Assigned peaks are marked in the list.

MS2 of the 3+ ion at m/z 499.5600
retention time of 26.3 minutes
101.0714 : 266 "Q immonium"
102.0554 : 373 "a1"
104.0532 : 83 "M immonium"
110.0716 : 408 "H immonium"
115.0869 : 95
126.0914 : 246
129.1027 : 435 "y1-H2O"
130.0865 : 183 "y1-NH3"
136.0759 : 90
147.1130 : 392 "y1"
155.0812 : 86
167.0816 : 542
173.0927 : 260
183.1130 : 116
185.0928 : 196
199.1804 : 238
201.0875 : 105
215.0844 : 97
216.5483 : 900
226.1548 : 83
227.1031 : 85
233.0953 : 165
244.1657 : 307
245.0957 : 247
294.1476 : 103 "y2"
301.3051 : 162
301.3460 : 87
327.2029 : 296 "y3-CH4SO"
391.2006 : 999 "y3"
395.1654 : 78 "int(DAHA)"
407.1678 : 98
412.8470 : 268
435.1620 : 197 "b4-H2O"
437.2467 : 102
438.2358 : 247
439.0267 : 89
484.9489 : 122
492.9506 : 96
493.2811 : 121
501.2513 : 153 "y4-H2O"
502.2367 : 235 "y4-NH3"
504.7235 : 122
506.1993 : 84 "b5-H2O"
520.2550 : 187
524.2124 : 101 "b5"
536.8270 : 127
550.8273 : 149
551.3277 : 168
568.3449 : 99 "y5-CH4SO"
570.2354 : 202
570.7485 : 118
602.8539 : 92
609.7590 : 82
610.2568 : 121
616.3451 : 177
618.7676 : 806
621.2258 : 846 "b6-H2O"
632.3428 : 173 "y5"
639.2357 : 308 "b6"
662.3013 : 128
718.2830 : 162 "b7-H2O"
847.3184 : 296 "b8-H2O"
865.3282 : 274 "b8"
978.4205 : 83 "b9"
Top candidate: EDAHADPEIQPM(ox)K, probability 99%
Modified residues: oxidation on M12
Elemental formula: C62H97N17O24S
Theoretical neutral mass: 1495.6613 Da
Intensity explained: 46%
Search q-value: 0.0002
Stretches of unproven order: E1-A5, P7-E8

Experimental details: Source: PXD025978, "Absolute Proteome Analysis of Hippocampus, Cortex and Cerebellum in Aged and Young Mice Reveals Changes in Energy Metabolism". Species of origin: Mus musculus. Conditions of this sample: strain: C57BL/10J; extract: SDS lysate, MED FASP LysC and trypsin digest. Proteolytic enzyme: trypsin. The peptide ions were fragmented by HCD; the mass spectrometer was Q Exactive HF.